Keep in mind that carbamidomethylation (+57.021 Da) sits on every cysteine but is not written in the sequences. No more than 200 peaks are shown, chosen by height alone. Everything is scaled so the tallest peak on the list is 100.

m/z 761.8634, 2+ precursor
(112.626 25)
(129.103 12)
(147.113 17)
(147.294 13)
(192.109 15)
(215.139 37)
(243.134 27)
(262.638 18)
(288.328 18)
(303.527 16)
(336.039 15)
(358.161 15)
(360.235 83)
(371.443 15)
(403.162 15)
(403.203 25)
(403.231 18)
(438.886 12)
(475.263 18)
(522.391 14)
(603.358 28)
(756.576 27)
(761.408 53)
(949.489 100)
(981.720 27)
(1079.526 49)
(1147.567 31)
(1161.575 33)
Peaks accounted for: 147.113 [y1 +K], 360.235 [y3 +GR], 475.263 [y4 +N[Deamidated]], 603.358 [y5 +K], 949.489 [y9], 243.134 [b2 +LE], 358.161 [b3 +D], 129.103 [y1-H2O], 215.139 [a2]
Suggested sequence: LEDSESGAMKN[Deamidated]GRK
Probability: 0.98
Modified residues: deamidation on N11
Theoretical neutral mass: 1521.7093 Da
Precursor error: +1.9 ppm
Backbone bonds with an ion: 7 of 13
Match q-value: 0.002
Precursor neutral mass: 1521.712 Da

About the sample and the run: Sampled organism(s): Schistosoma mansoni. The sample: material: esophageal fragment; time: adult, 45 days after mouse infection. The protease here was trypsin.